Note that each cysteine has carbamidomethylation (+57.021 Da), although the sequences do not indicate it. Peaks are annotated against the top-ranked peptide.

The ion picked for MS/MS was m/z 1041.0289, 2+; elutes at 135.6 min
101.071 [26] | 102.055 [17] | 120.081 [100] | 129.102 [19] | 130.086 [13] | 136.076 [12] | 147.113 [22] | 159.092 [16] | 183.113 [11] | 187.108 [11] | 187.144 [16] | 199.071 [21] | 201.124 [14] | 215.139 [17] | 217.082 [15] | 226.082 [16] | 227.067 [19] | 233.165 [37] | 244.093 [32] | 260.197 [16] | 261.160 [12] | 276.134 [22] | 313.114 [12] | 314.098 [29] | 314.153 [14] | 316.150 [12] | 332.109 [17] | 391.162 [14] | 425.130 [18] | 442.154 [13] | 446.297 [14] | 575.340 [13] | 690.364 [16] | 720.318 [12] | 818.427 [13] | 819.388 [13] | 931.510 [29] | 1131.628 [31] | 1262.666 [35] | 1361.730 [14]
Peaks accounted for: 147.113 = y1+ +K, 260.197 = y2+ +L, 446.297 = y4+ +SV, 575.340 = y5+ +E, 690.364 = y6+ +D, 818.427 = y7+ +Q, 931.510 = y8+ +L, 1131.628 = y10+ +SL, 1262.666 = y11+ +M, 1361.730 = y12+ +V, 261.160 = b2+ +IF, 720.318 = b6+, 819.388 = b7+ +V, 129.102 = y1-H2O+, 130.086 = y1-NH3+, 233.165 = a2+, 183.113 = internal SL-H2O, 187.108 = internal SV, 199.071 = internal SE-H2O, 201.124 = internal SL, 217.082 = internal SE, 244.093 = internal QD, 276.134 = internal FQ, 314.098 = internal DSE-H2O, 316.150 = internal SEV, 332.109 = internal DSE, 391.162 = internal FQD, 101.071 = immonium Q, 102.055 = immonium E, 120.081 = immonium F
Sequence: IFQDSEVMSLLQDESVLK
Estimated confidence: 0.99
Alternatives: nothing close
Theoretical neutral mass: 2080.0398 Da; Precursor mass error: +1.6 ppm; Matched intensity: 81%; Source protein: TPR_REGION domain-containing protein (Bma-hip-1, A0A4E9F4S3); Location: 284-301; Species: Brugia malayi; Order taken from the database: I1-F2, Q3-E6, S9-L10, S15-V16

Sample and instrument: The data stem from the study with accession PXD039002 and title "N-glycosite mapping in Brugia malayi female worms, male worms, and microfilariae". Sample species: Brugia malayi. Conditions of this sample: material: microfilariae; time: microfilariae; treatment: PNGase F deglycosylation in 18O water; extract: total tryptic peptides (no enrichment). Digest: trypsin. The mass spectrometer used was Q Exactive, with HCD as the fragmentation method.